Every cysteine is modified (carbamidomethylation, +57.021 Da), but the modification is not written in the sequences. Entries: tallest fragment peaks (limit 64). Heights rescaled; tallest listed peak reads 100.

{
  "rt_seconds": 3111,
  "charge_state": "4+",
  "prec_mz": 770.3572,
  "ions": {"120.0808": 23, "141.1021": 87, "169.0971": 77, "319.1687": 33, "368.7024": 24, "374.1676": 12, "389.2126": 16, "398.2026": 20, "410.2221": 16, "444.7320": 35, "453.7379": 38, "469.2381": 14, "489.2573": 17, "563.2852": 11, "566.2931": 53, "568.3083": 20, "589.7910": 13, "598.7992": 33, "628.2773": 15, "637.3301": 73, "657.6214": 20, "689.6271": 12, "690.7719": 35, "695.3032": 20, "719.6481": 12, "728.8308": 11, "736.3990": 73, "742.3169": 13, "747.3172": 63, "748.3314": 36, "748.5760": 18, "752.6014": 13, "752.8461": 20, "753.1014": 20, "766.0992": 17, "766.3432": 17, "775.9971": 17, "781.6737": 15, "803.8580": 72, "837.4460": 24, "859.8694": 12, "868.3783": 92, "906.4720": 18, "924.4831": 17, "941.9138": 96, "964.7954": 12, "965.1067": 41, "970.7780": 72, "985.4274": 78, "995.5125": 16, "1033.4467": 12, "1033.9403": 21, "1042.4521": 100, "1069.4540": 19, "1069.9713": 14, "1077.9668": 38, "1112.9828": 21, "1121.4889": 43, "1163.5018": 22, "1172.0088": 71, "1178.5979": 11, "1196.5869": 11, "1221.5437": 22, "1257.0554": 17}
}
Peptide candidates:
1. APPSNVAVTSANSFELLEEHDHDNDGGQK: leaning
2. PAPSNVAVTSANSFELLEEHDHDNDGGQK: doubtful
These differ by one swap of neighbours.
Neutral mass: 3077.400 Da
Identified fragments (first sequence): Imm-F at 120.0808, a2+ at 141.1021, b2+ at 169.0971, int(TSAN) at 374.1676, y4+ at 389.2126, int(PSNV) at 398.2026, int(PSNVA) at 469.2381, b6+ at 566.2931, int(PSNVAV) at 568.3083, y16+++ at 628.2773, b7+ at 637.3301, y12++ at 690.7719, y18+++ at 695.3032, b8+ at 736.3990, y13++ at 747.3172, y28++++ at 752.6014, y28++++ isotope at 752.8461, y28++++ 2nd isotope at 753.1014, precursor-NH3++++ at 766.0992, precursor-NH3++++ isotope at 766.3432, y21+++ at 781.6737, y14++ at 803.8580, b9+ at 837.4460, y15-NH3++ at 859.8694, y15++ at 868.3783, b10-H2O+ at 906.4720, b10+ at 924.4831, y16++ at 941.9138, y27+++ at 970.7780, y17++ at 985.4274, b11+ at 995.5125, y18-H2O++ at 1033.4467, y18-NH3++ at 1033.9403, y18++ at 1042.4521, y19-NH3++ at 1069.4540, y19++ at 1077.9668, y20++ at 1121.4889, y21-NH3++ at 1163.5018, y21++ at 1172.0088, b13+ at 1196.5869, y22++ at 1221.5437, y23++ at 1257.0554

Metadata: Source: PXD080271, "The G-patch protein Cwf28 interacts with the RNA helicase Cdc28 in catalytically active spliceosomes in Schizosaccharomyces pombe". Sample source (organism): Schizosaccharomyces pombe. Proteins were proteolysed with trypsin. Spectra were recorded on LTQ Orbitrap Elite using HCD fragmentation.